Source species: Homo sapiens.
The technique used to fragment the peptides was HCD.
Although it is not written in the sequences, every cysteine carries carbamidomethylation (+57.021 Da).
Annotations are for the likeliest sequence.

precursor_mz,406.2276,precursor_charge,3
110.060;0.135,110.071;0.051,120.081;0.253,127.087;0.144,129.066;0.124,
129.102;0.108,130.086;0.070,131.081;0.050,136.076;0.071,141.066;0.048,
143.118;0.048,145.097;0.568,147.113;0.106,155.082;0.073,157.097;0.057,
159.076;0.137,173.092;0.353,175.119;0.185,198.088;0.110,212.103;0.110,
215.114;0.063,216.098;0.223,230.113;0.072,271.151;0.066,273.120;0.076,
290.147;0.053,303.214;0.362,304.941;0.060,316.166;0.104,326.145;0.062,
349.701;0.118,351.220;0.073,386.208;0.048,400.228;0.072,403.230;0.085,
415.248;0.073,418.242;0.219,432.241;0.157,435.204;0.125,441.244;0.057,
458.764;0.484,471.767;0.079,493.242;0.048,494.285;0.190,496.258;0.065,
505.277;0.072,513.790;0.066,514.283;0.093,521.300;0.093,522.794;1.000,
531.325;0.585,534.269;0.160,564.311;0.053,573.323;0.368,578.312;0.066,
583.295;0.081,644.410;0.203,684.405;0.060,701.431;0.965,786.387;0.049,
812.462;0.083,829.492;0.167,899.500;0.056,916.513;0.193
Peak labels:
147.113	y1
303.214	y2
418.242	y3
531.325	y4
644.410	y5
701.431	y6
351.220	y6++
829.492	y7
415.248	y7++
458.764	y8++
494.285	y9++
522.794	y10++
573.323	y11++
173.092	b2
230.113	b3
129.102	y1-H2O
130.086	y1-NH3
400.228	y3-H2O
684.405	y6-NH3
812.462	y7-NH3
899.500	y8-NH3
513.790	y10-H2O++
514.283	y10-NH3++
564.311	y11-H2O++
155.082	b2-H2O
212.103	b3-H2O
145.097	a2
129.066	GA internal
131.081	TG-CO internal
141.066	TG-H2O internal
159.076	TG internal
198.088	SQ-H2O internal
216.098	SQ internal
273.120	SQG internal
Best hit: ATGASQGLLDRK
Est. probability: 0.99
Other contenders: none
Molecular formula: C50H89N17O18
Monoisotopic mass: 1215.6571 Da
Error: +3.1 ppm
Explained intensity: 72%
Bonds covered: 11 of 11
Protein: Syndecan-1 (SDC1, P18827)
Position in protein: 239-250
Species: Homo sapiens
Order taken from the database: none